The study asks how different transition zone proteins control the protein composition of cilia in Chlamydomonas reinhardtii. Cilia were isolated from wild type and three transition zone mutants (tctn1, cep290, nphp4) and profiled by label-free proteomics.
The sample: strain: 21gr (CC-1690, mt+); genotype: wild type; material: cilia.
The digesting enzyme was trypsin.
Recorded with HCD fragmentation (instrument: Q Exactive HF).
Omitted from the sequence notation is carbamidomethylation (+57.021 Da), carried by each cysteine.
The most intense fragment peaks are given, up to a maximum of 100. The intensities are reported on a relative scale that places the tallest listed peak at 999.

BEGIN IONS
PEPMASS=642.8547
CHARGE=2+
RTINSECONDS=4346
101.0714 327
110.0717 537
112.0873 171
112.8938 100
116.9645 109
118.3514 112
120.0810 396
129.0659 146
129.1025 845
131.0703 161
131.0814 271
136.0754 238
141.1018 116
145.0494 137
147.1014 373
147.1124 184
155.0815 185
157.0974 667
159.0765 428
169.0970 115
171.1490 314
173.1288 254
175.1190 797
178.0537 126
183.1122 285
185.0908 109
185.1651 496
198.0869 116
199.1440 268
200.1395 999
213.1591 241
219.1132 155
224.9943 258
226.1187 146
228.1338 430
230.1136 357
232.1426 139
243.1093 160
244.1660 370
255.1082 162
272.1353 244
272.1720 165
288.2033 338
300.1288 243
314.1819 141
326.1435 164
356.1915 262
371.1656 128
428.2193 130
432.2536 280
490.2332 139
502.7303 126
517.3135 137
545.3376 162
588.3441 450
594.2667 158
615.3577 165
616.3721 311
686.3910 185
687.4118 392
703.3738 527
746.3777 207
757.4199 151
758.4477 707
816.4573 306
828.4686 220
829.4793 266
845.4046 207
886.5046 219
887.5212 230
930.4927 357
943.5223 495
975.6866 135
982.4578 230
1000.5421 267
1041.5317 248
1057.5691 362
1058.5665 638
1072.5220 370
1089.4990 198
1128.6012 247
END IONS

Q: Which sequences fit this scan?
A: GVAGGGGAAAALSGLR, high

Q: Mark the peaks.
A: [(200.1395, "a3"), (129.1025, "a2"), (175.1190, "y1"), (758.4477, "y8"), (157.0974, "b2"), (943.5223, "y11"), (228.1338, "b3"), (687.4118, "y7"), (1057.5691, "y13"), (288.2033, "y2"), (616.3721, "y6"), (432.2536, "y4"), (1000.5421, "y12"), (829.4793, "y9"), (1128.6012, "y14"), (886.5046, "y10"), (112.0873, "imm(R-NH3)"), (545.3376, "y5"), (243.1093, "int. AGGG")]

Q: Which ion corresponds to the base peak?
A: Peak m/z 200.1395 -> a3: the first 3 residues (GVA), charge 1+, minus CO.

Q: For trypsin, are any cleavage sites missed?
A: Missed sites: 0.

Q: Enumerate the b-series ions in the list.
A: b2 and b3.

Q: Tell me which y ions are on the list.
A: y1, y2, y4, y5, y6, y7, y8, y9, y10, y11, y12, y13 and y14.